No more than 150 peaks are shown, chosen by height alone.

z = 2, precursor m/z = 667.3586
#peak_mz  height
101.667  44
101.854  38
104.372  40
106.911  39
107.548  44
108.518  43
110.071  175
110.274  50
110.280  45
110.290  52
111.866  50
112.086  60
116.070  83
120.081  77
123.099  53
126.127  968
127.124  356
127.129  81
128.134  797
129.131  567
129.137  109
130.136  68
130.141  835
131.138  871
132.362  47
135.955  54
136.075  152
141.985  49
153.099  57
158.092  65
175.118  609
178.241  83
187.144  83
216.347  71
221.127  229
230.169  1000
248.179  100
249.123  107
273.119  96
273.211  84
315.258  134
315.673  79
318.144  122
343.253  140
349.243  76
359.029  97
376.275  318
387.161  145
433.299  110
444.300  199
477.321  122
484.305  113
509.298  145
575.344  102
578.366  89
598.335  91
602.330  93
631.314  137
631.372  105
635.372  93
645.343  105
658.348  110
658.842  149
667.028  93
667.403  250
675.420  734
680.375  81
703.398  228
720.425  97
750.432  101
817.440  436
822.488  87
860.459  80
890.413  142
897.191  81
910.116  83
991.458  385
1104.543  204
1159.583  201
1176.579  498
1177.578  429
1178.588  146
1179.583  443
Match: [+229.1629]-LTMQNLNDR
Posterior probability: 65%
Lower-ranked matches: [+229.1629]-ITMQNLNDR 35%
Leucine and isoleucine cannot be told apart here.
Matched peaks for the first candidate:
230.169 → whole tag
126.127 → tag reporter
131.138 → tag reporter
130.141 → tag reporter
128.134 → tag reporter
175.118 → y1
129.131 → tag reporter
817.440 → b5
991.458 → y8
127.124 → tag reporter
703.398 → b4
1159.583 → b8
444.300 → b2
658.842 → precursor-NH3++
387.161 → y3-NH3
890.413 → y7
343.253 → b1
631.314 → y5
315.258 → a1
658.348 → precursor-H2O++
129.137 → tag reporter
575.344 → b3
273.119 → y2-NH3
127.129 → tag reporter
130.136 → tag reporter
158.092 → y1-NH3
112.086 → imm. R-NH3

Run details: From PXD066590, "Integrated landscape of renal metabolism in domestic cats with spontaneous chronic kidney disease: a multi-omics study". The sample was sourced from Felis catus. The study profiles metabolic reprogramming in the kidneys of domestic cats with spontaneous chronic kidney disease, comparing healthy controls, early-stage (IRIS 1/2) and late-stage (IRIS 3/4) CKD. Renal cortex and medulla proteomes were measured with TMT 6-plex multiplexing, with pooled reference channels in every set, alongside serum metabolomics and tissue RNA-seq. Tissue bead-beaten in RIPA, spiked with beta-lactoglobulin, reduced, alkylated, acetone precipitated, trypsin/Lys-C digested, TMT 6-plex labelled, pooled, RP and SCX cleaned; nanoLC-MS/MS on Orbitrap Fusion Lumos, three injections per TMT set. Sample conditions: material: kidney medulla. The proteins had been digested by trypsin. Mass spectrometer: Orbitrap Fusion Lumos.